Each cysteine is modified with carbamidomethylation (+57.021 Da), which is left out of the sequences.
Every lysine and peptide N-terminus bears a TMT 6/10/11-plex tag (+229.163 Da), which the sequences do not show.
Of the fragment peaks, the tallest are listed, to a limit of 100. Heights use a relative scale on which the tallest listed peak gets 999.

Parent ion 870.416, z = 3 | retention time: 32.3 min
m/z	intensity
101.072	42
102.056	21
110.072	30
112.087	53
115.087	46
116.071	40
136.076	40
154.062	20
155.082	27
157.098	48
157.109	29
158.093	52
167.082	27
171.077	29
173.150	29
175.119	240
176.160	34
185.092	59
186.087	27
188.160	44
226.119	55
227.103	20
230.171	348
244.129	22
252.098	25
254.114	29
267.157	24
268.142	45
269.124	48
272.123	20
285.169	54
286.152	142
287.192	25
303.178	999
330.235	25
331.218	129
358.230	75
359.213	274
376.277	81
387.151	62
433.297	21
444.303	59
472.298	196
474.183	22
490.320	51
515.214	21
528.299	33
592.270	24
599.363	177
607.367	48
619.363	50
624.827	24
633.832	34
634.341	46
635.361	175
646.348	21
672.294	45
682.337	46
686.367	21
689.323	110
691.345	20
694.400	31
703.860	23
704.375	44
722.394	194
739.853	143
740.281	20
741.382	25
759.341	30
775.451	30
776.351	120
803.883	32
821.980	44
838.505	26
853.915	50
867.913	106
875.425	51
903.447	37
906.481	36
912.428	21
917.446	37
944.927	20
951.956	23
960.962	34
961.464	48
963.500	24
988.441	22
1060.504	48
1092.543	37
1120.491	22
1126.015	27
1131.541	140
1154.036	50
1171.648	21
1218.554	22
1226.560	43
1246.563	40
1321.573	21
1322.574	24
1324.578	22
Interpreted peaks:
175.119 → y1 +R
303.178 → y2 +Q
592.270 → y5 +SSD
689.323 → y6 +P
776.351 → y7 +S
875.425 → y8 +V
1060.504 → y10 +GQ
1131.541 → y11 +A
1246.563 → y12 +D
1126.015 → y21++
359.213 → b1 +E
472.298 → b2 +L
635.361 → b3 +Y
722.394 → b4 +S
906.481 → b6 +PS
963.500 → b7 +G
1092.543 → b8 +E
624.827 → b9++ +R
682.337 → b10++ +D
739.853 → b11++ +D
803.883 → b13++ +AG
867.913 → b14++ +Q
917.446 → b15++ +V
960.962 → b16++ +S
1154.036 → b20++
157.109 → y1-H2O
158.093 → y1-NH3
285.169 → y2-H2O
286.152 → y2-NH3
672.294 → y6-NH3
951.956 → b16-H2O++
331.218 → a1
444.303 → a2
607.367 → a3
694.400 → a4
157.098 → int(SP-CO)
167.082 → int(SP-H2O)
185.092 → int(SP)
186.087 → int(GQ)
254.114 → int(SPS-H2O)
272.123 → int(SPS)
387.151 → int(PSSD)
515.214 → int(PSSDQ)
101.072 → immonium Q
102.056 → immonium E
112.087 → immonium R-NH3
136.076 → immonium Y
230.171 → intact tag
961.464 → b16++ iso1
Leading candidate: ELYSPSGERDDAGQVSPSSDQR
Probability: 99%
Molecular formula: C104[13C]4H170N31[15N]O43; Monoisotopic mass: 2608.2204 Da; Bond coverage: 18 of 21; Protein: Synemin (Synm, Q70IV5); Location: 1072-1093; Protein's organism: Mus musculus

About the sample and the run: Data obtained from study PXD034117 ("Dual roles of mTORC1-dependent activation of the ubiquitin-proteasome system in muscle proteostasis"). Material from Mus musculus was analysed. Recorded for this sample: material: skeletal muscle. Enzymatic digestion was performed using trypsin. Recorded on Q Exactive HF.